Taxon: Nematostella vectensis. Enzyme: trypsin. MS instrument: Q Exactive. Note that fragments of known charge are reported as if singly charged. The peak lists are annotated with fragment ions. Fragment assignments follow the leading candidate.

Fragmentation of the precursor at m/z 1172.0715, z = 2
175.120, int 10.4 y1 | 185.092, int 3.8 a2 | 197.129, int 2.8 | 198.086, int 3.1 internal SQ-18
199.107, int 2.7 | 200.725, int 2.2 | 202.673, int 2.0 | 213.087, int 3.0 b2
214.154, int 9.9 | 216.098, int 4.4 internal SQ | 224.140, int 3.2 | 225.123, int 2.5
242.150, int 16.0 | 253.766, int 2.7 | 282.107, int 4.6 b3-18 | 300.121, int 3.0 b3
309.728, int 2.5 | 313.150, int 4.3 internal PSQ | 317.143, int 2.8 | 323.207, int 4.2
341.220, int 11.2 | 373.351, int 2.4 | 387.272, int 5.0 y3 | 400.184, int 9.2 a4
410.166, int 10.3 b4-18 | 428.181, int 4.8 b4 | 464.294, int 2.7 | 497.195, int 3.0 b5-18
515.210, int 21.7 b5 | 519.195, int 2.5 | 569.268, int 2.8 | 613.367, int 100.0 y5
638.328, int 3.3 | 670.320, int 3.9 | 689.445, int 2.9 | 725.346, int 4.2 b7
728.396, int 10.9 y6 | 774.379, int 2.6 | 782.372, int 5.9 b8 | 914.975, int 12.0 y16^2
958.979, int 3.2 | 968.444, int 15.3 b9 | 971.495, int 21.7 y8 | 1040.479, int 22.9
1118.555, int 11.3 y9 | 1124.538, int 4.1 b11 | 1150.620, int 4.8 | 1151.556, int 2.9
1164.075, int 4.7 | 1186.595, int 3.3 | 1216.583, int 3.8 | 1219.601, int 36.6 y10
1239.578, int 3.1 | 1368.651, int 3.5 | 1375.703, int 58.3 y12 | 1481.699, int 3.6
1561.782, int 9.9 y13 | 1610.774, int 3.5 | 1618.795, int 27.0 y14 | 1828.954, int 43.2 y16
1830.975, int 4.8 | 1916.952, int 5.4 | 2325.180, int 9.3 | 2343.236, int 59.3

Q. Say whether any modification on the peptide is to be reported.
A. No modification to report.

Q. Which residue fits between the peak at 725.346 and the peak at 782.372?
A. The interval measures 57.026 and matches glycine (G), residue mass 57.021.

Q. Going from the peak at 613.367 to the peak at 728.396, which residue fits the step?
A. Measured gap 115.029 versus residue mass 115.027: a match to aspartate (D).

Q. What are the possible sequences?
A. DPSQSPLGWGVTFGWDPELVR
Confidence: 99%

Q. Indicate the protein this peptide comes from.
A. Amidohydrolase 3 domain-containing protein (NEMVEDRAFT_v1g202708, A7RVE1), residues 109 to 129; the same sequence is also encoded elsewhere (other genes: 2).

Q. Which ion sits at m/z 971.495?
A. Ion: y8. m/z: 971.495. Corresponds to the last 8 residues (GWDPELVR), charge 1+.

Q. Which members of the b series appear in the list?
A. b2, b3, b4, b5, b7, b8, b9 and b11.